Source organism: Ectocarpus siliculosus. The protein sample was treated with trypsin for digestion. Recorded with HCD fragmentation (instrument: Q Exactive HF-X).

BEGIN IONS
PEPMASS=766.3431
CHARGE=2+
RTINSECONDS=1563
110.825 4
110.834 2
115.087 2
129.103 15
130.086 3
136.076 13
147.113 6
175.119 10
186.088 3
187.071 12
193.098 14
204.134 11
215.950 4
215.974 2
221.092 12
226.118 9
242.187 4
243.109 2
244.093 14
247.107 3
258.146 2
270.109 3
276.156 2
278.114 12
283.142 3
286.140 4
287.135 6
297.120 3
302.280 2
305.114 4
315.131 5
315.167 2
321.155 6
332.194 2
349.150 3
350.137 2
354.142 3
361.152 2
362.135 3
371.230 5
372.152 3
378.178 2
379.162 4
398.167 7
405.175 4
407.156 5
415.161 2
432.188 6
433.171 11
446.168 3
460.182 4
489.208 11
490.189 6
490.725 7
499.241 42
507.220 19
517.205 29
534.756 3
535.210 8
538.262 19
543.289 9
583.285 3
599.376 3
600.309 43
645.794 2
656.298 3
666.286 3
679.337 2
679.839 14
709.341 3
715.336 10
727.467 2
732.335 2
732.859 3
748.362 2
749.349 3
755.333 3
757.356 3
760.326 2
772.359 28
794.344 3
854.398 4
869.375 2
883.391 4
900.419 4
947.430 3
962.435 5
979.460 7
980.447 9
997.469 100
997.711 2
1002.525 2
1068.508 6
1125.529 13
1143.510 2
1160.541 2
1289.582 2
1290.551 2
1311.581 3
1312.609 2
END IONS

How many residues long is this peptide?
16 residues long.

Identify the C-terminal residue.
K, that is, lysine.

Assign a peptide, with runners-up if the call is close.
GYGEGAPQGN(+0.98)GPNQGK (firm)

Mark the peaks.
147.11 (y1); 204.13 (y2); 332.19 (y3); 543.29 (y5); 600.31 (y6); 715.34 (y7); 772.36 (y8); 900.42 (y9); 997.47 (y10); 499.24 (y10(2+)); 1068.51 (y11); 534.76 (y11(2+)); 1125.53 (y12); 1311.58 (y14); 656.30 (y14(2+)); 221.09 (b2); 278.11 (b3); 407.16 (b4); 535.21 (b6); 760.33 (b8); 129.10 (y1-H2O); 130.09 (y1-NH3); 315.17 (y3-NH3); 583.29 (y6-NH3); 755.33 (y8-NH3); 883.39 (y9-NH3); 980.45 (y10-NH3); 490.73 (y10-NH3(2+)); 446.17 (b5-H2O); 517.21 (b6-H2O); 193.10 (a2); 379.16 (a4); 507.22 (a6); 732.34 (a8); 186.09 (int QG); 187.07 (int GE); 226.12 (int PQ); 243.11 (int NQ); 244.09 (int GEG); 270.11 (int N(+0.98)GP); 283.14 (int PQG); 315.13 (int GEGA); 350.14 (int YGE); 398.17 (int PQGN(+0.98)); 136.08 (Y immonium)

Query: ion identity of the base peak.
m/z 997.469 = y10; the last 10 residues (PQGNGPNQGK), charge 1+.

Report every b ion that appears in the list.
b2, b3, b4, b6 and b8.